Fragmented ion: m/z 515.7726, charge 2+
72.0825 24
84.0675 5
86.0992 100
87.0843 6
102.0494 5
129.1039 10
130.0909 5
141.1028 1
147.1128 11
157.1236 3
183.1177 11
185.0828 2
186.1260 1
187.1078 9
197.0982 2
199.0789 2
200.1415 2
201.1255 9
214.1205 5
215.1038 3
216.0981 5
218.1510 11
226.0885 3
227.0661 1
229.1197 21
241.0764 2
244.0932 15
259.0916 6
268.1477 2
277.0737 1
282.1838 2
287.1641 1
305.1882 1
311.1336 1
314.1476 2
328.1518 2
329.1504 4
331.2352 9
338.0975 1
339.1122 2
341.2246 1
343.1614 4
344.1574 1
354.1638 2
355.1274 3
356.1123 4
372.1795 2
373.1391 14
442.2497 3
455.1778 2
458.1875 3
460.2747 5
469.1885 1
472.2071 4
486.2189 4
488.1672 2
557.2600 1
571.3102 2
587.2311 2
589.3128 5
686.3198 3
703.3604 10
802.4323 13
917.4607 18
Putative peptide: IDVNEELAK
Probability correct: 99%
Lower-ranked matches: -
Modifications: none | Molecular formula: C44H75N11O17 | Theoretical neutral mass: 1029.5342 Da | Mass error: -3.5 ppm | Protein match: L-lactate dehydrogenase A-like 6A (411189, A0A7M7R5B5) | Measured neutral mass: 1029.531 Da | Termini: one end was not made by the enzyme | Residues whose order the peaks leave open: none
Fragment matches:
ion	m/z
imm L/I	86.10
imm V	72.08
b2	229.12
y8	917.46
int(NE)	244.09
int(NEE)	373.14
y7	802.43
y2	218.15
y1	147.11
y6	703.36
y1-H2O	129.10
int(DV-CO)	187.11
a2	201.13
y3	331.24
int(EE)	259.09
int(NE-CO)	216.10
y4	460.27
int(VN)	214.12
y5	589.31
int(VNEE)	472.21
int(VNE)	343.16
int(DVN)	329.15
int(NEEL)	486.22
int(DV)	215.10
int(NEE-H2O)	355.13
int(DVNE)	458.19
int(EEL-H2O)	354.16
int(EEL)	372.18
y2-H2O	200.14
y5-H2O	571.31
int(VN-CO)	186.13

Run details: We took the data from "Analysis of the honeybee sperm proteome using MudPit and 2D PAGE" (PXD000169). Sample organism: Apis mellifera. Conditions of this sample: material: sperm; time: adult male, 2-3 weeks after emergence; method: MudPIT, strong cation exchange then C18, Agilent QTOF. The sample was digested using trypsin.